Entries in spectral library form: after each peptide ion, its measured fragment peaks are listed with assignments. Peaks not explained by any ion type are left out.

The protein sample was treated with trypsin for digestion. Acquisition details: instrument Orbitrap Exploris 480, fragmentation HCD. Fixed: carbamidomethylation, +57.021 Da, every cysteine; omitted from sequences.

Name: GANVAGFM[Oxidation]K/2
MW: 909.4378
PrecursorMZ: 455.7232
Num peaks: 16
101.071 11 a2
104.053 5 M immonium
120.081 100 F immonium
129.066 13 b2
129.102 52 y1-H2O
130.087 7 y1-NH3
147.113 15 y1
243.109 15 b3
294.148 5 y2
434.238 6 y4-CH4SO
498.240 12 y4
505.277 12 y5-CH4SO
569.276 24 y5
604.344 4 y6-CH4SO
668.346 6 y6
782.383 6 y7
Estimated probability: 90%

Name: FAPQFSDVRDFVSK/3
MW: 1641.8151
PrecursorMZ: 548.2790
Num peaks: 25
101.071 6 Q immonium
120.081 100 F immonium
129.102 26 y1-H2O
130.086 11 y1-NH3
147.113 21 y1
191.118 45 a2
198.124 8 PQ-CO internal
216.134 5 y2-H2O
219.113 19 b2
226.118 33 PQ internal
234.145 17 y2
373.188 5 PQF internal
425.743 63 y7^2
475.577 48 y12^3
480.282 4 y4
526.773 5 y9^2
575.245 20 PQFSD internal
600.306 30 y10^2
655.332 6 y11-H2O^2
664.336 20 y11^2
712.862 57 y12^2
748.374 5 y13^2
850.480 7 y7
1052.540 7 y9
1199.603 15 y10
Estimated probability: 99%

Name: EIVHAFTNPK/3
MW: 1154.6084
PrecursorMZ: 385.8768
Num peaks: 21
102.055 11 a1
110.071 50 H immonium
120.081 86 F immonium
129.102 53 y1-H2O
130.086 14 y1-NH3
147.113 27 y1
215.139 16 a2
225.120 7 b2-H2O
226.154 15 y2-H2O
244.165 62 y2
308.172 13 VHA internal
358.211 10 y3
398.709 7 y7-H2O^2
407.714 100 y7^2
457.248 53 y8^2
459.257 26 y4
461.251 24 b4-H2O
532.287 29 b5-H2O
606.325 22 y5
677.362 66 y6
679.360 11 b6-H2O
Estimated probability: 99%

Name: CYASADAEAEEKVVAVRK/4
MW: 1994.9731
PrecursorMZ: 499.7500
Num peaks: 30
102.055 38 E immonium
129.102 100 y1-H2O
130.086 9 y1-NH3
133.044 7 a1
136.076 14 Y immonium
147.113 22 y1
296.106 25 a2
324.100 14 b2
395.138 18 b3
455.794 18 y8-H2O^2
456.285 29 EKVV internal
464.162 9 b4-H2O
464.797 19 y8^2
473.319 23 y4
482.166 8 b4
520.316 8 y9-H2O^2
529.321 11 y9^2
535.201 7 b5-H2O
553.210 6 b5
564.841 56 y10^2
572.387 27 y5
620.355 12 y11-H2O^2
629.362 34 y11^2
654.429 7 y6-NH3
664.883 18 y12^2
668.229 19 b6
671.455 23 y6
722.395 12 y13^2
757.921 7 y14^2
799.561 7 y7
Estimated probability: 99%

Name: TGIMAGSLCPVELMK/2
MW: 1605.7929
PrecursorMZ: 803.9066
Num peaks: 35
104.053 20 M immonium
129.102 19 y1-H2O
130.086 8 y1-NH3
133.043 7 C(cam) immonium
147.113 23 y1
159.077 15 b2
169.133 7 PV-CO internal
175.089 8 MA-CO internal
197.129 7 PV internal
203.084 8 MA internal
217.136 11 IM-CO internal
244.165 22 a3
245.131 9 IM internal
272.160 94 b3
278.152 10 y2
326.171 6 PVE internal
343.144 9 SLC-H2O internal
361.153 12 SLC internal
391.238 12 y3
403.203 12 b4
446.244 17 a5
456.224 7 b5-H2O
474.241 10 b5
520.284 15 y4
600.287 6 b7-H2O
668.332 7 y12^2
713.369 7 b8-H2O
716.402 58 y6
794.892 8 p-H2O^2
876.431 44 y7
989.516 26 y8
1076.552 26 y9
1133.570 100 y10
1204.607 79 y11
1335.644 41 y12
Estimated probability: 99%